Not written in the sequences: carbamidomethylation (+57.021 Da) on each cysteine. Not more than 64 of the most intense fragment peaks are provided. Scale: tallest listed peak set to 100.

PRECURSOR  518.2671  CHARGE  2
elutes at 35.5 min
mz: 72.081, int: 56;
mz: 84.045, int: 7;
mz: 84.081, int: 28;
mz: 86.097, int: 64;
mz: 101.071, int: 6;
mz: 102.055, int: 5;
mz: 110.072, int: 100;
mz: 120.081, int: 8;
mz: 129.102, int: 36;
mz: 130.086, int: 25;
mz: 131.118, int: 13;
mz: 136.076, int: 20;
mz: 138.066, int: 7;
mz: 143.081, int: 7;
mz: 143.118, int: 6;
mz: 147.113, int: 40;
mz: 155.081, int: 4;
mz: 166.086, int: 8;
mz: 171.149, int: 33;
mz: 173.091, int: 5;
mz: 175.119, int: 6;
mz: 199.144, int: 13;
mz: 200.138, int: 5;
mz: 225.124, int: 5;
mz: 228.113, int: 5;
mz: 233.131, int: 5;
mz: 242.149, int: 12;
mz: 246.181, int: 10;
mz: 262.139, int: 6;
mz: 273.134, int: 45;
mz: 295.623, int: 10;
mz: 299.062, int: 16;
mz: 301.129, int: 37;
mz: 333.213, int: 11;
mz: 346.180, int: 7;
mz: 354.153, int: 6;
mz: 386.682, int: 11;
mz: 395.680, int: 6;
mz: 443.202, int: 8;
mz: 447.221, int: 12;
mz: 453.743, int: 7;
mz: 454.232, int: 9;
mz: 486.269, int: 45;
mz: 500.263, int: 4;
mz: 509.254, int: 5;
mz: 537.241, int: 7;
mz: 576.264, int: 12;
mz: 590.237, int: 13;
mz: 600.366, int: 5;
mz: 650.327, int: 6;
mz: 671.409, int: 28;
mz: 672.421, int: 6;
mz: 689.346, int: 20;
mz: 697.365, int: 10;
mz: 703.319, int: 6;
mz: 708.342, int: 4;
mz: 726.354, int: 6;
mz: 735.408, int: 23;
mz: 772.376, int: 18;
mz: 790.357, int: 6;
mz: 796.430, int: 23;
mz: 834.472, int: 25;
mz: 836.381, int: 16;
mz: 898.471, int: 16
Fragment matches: 147.113 y1+ | 246.181 y2+ | 333.213 y3+ | 735.408 y7+ | 898.471 y8+ | 301.129 b2+ | 443.202 b4+ | 590.237 b5+ | 295.623 b5++ | 703.319 b6+ | 790.357 b7+ | 395.680 b7++ | 129.102 y1-H2O+ | 130.086 y1-NH3+ | 671.409 y7-CH4SO+ | 834.472 y8-CH4SO+ | 354.153 b3-H2O+ | 726.354 b7-CH4SO+ | 273.134 a2+ | 486.269 prec-CH4SO++ | 143.081 int. AA | 72.081 Imm-V | 84.081 Imm-K-NH3 | 86.097 Imm-L/I | 110.072 Imm-H | 136.076 Imm-Y
Sequence: HYAAM(ox)ISVK
Chance of being right: 0.99
Monoisotopic mass: 1034.5219 Da
Mass error: -2.2 ppm
Bond coverage: 7 of 8
Source protein: Formate acetyltransferase (pflB, D8E078)
Residues: 380-388
Protein's organism: Segatella baroniae
Neutral mass: 1034.520 Da

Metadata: The sample was obtained from Segatella baroniae B14. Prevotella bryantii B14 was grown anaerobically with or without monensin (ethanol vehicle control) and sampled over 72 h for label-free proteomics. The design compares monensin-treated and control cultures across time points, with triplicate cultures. The sample: strain: B14; material: cells; medium: M2-B. The peptides come from proteins digested with trypsin. The spectra come from Q Exactive HF, and fragmentation was by HCD.